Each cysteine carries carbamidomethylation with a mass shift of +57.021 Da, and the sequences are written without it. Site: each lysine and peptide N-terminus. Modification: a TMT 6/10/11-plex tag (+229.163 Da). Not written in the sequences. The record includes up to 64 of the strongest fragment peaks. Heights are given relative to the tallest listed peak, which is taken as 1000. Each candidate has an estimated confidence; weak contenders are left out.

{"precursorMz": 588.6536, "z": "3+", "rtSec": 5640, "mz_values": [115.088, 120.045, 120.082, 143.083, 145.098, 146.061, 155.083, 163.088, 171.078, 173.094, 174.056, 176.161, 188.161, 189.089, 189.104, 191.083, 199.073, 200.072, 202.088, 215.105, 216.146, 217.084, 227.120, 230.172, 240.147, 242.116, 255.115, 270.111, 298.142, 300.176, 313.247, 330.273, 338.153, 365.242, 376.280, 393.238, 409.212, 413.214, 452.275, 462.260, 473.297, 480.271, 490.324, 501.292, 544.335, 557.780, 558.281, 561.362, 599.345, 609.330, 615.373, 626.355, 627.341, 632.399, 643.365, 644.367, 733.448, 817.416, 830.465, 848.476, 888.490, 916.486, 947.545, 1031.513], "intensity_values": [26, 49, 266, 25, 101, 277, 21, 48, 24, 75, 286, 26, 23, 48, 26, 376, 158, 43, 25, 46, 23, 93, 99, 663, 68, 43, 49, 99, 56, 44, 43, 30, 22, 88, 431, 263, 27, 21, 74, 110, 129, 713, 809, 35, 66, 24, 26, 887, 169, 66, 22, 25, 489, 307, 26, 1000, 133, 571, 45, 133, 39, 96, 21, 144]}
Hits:
  YSFW[+3.9949]VDTAANK (highly likely)
Theoretical neutral mass: 1762.9296 Da
Bonds covered: 10 of 10
Taxon: Desulfitobacterium hafniense
Precursor neutral mass: 1762.939 Da
Matched peaks: y1 = 376.280, y2 = 490.324, y3 = 561.362, y4 = 632.399, y5 = 733.448, y6 = 848.476, y7 = 947.545, b1 = 393.238, b2 = 480.271, b3 = 627.341, b4 = 817.416, b5 = 916.486, b6 = 1031.513, y2-NH3 = 473.297, y3-NH3 = 544.335, y4-NH3 = 615.373, y6-H2O = 830.465, b2-H2O = 462.260, b3-H2O = 609.330, a1 = 365.242, a2 = 452.275, a3 = 599.345, a5 = 888.490, internal-AA-CO = 115.088, internal-AA = 143.083, internal-TA-CO = 145.098, internal-TA-H2O = 155.083, internal-TA = 173.094, internal-DT-CO = 189.089, internal-DT-H2O = 199.073, internal-VD = 215.105, internal-DT = 217.084, internal-FW[+3.9949] = 338.153, F immonium = 120.082, tag ion = 230.172

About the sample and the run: The sample originates from Desulfitobacterium hafniense DCB-2. Recorded for this sample: strain: DCB-2; material: cells; extract: OFF-Gel peptide fraction; fraction: 06. Digestion protease: trypsin. Which instrument and fragmentation? Orbitrap Fusion Lumos and HCD.